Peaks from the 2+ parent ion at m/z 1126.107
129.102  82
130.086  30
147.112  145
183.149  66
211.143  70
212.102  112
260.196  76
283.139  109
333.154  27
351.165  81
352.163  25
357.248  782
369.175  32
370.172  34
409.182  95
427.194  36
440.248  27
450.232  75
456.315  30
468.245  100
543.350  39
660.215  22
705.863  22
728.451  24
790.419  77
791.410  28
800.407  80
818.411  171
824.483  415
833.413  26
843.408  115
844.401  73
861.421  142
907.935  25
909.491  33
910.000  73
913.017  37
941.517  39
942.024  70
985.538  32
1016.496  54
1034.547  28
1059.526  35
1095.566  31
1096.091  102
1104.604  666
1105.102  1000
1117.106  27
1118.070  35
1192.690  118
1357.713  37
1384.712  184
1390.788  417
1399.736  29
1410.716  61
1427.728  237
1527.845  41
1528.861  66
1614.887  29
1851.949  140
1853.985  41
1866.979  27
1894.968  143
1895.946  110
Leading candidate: [+43.0058]-PAASGPLSHPTPLSAPPSSVPLK, 0.99
Chemical formula: C101H163N27O31; Calculated mass: 2250.2008 Da; Intensity explained: 53%; Bonds covered: 14 of 22; Organism: Homo sapiens; Precursor neutral mass: 2250.199 Da
Annotation: y1 = 147.112; y2 = 260.196; y3 = 357.248; y4 = 456.315; y5 = 543.350; y8 = 824.483; y12 = 1192.690; y14 = 1390.788; y15 = 1527.845; y16 = 1614.887; y18²⁺ = 913.017; y19²⁺ = 941.517; b2 = 212.102; b3 = 283.139; b4 = 370.172; b5 = 427.194; b9 = 861.421; b11 = 1059.526; b15 = 1427.728; b20 = 1894.968; y1-H2O = 129.102; y1-NH3 = 130.086; b4-H2O = 352.163; b5-H2O = 409.182; b9-H2O = 843.408; a15 = 1399.736; prec-H2O²⁺ = 1117.106; internal PL-CO = 183.149; internal PL = 211.143; internal PPSS = 369.175; internal PPSSV = 468.245; y19²⁺ M+1 = 942.024; y15 M+1 = 1528.861

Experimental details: The sample was prepared from Homo sapiens. Conditions of this sample: run type: fraction series; strain: HEK293; material: cells; dose: 1 mg peptide; fraction: 06. Digestion protease: trypsin. Fragmentation technique: HCD.